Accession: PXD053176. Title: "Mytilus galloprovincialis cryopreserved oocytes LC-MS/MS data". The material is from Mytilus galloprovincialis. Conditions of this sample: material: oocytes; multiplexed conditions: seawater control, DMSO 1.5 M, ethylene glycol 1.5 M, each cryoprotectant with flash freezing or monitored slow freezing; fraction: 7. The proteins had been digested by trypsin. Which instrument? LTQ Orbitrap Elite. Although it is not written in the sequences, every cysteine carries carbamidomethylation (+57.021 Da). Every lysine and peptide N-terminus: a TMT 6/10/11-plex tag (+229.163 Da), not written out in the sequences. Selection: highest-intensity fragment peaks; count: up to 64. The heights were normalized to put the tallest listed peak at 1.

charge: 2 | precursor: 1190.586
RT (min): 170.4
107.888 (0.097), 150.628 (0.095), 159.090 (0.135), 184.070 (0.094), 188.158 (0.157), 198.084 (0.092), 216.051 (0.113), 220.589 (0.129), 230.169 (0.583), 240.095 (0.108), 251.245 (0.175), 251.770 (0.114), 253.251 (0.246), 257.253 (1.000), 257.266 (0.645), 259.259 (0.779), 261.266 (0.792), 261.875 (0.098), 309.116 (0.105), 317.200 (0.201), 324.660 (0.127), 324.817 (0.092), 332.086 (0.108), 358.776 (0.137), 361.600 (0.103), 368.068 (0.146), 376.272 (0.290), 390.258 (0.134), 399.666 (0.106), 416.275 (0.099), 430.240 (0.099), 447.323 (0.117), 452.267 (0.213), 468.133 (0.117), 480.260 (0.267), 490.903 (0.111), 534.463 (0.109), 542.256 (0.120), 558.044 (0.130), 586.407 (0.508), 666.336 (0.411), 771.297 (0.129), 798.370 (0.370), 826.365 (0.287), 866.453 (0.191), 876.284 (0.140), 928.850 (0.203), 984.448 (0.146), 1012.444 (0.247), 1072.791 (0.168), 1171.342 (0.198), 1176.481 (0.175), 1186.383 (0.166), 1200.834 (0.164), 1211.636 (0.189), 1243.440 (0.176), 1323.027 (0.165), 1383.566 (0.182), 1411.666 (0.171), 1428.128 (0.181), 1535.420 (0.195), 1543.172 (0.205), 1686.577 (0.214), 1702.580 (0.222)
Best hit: SYWCWYAGEQSFPLK (high)
PTMs: only the fixed ones | Molecular formula: C108[13C]8H160N22[15N]2O28S | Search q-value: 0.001 | Protein match: Uncharacterized protein (MGAL_10B037682, A0A8B6CUW7) | Protein positions: 27-41
Peak identities: 376.272 is y1 +K; 586.407 is y3 +PL; 317.200 is b1 +S; 480.260 is b2 +Y; 666.336 is b3 +W; 826.365 is b4 +C; 1012.444 is b5 +W; 452.267 is a2; 798.370 is a4; 984.448 is a5; 159.090 is imm(W); 230.169 is whole tag